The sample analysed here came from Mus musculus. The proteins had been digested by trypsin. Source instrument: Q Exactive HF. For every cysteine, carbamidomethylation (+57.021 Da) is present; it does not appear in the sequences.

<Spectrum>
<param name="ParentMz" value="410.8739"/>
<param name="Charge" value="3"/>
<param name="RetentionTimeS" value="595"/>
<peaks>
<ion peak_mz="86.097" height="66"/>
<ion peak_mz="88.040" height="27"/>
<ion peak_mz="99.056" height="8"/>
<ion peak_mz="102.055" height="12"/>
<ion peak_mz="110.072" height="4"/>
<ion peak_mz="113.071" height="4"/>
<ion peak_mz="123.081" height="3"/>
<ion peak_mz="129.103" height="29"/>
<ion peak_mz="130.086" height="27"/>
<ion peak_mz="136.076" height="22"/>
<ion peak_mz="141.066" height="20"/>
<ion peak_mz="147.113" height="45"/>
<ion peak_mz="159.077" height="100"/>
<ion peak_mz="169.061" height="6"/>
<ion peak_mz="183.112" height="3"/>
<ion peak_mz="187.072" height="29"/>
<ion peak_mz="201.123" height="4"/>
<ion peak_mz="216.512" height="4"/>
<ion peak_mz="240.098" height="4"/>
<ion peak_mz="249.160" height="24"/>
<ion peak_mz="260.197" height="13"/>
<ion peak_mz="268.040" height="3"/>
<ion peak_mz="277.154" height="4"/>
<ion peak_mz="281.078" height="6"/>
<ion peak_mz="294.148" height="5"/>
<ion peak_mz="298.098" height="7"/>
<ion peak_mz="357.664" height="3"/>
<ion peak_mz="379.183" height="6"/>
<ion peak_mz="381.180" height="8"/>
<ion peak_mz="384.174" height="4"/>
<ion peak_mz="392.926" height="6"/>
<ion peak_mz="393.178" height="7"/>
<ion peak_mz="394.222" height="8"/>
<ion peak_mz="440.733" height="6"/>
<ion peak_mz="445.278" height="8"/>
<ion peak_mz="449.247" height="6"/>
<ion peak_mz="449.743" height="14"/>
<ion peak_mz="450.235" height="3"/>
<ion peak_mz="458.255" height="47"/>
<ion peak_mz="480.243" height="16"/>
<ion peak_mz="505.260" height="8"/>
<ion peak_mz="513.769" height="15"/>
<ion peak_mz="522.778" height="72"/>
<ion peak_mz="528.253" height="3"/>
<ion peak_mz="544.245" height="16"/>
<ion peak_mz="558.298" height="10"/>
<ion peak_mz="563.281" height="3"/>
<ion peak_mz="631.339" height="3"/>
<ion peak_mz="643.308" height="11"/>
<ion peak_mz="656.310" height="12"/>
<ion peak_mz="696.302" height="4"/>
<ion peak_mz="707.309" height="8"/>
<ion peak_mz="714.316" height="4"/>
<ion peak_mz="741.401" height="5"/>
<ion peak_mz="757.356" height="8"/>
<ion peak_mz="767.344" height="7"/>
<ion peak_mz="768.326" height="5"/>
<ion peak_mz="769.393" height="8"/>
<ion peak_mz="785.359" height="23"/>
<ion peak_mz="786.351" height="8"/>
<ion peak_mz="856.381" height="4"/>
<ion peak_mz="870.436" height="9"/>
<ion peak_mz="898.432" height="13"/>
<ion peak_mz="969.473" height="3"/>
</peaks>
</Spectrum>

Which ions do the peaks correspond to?
mz,ion
86.097,immonium L/I
88.040,a1+
102.055,immonium E
129.103,y1-H2O+
130.086,y1-NH3+
147.113,y1+
159.077,a2+
169.061,b2-H2O+
187.072,b2+
260.197,y2+
298.098,b3-H2O+
394.222,y7++
445.278,y4+
449.247,y8-H2O++
449.743,y8-NH3++
458.255,y8++
513.769,y9-H2O++
522.778,y9++
558.298,y10++
631.339,y6+
768.326,b7-H2O+
786.351,b7+

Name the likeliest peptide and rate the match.
DAEQRGENALK - 99%